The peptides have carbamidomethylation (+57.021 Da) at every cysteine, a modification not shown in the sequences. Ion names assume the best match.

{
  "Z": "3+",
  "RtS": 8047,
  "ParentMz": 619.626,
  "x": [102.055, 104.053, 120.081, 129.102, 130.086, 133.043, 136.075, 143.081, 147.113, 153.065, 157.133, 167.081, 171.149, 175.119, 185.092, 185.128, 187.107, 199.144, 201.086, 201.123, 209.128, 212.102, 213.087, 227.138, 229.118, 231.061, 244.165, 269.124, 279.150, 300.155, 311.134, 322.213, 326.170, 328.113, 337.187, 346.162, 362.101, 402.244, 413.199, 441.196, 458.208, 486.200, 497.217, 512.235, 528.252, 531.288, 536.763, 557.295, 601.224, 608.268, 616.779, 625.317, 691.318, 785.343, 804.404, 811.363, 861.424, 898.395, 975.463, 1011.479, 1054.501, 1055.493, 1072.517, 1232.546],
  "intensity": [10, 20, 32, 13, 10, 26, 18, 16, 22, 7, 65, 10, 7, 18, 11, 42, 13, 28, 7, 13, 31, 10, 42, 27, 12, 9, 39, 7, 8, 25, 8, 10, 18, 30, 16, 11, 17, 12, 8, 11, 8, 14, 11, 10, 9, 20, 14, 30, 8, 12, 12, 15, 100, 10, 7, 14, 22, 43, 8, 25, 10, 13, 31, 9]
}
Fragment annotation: 175.119 y1; 402.244 y3; 531.288 y4; 691.318 y5; 346.162 y5^2+; 804.404 y6; 861.424 y7; 975.463 y8; 1072.517 y9; 536.763 y9^2+; 1232.546 y10; 616.779 y10^2+; 185.128 b2; 300.155 b3; 512.235 b5; 625.317 b6; 785.343 b7; 1054.501 y9-H2O; 1055.493 y9-NH3; 528.252 y9-NH3^2+; 608.268 y10-NH3^2+; 157.133 a2; 269.124 int PNG; 326.170 int LDP; 328.113 int DPD; 441.196 int LDPD; 486.200 int PDIC; 102.055 imm E; 133.043 imm C(cam)
Proposed sequence: ALDPDICPNGICENLR
Probability correct: 99%
Mods: only the fixed ones | Bonds covered: 12 of 15 | From protein: Fibrillin-1 (FBN1, P35555) | Location: 728-743 | Observed mass: 1855.856 Da | Stretches of unproven order: A1-L2, P4-D5, N14-L15

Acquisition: Source species: Homo sapiens. Experimental condition: material: colorectal tissue, microdissected cells (FFPE); clinical group: adenoma. Fragmentation by HCD.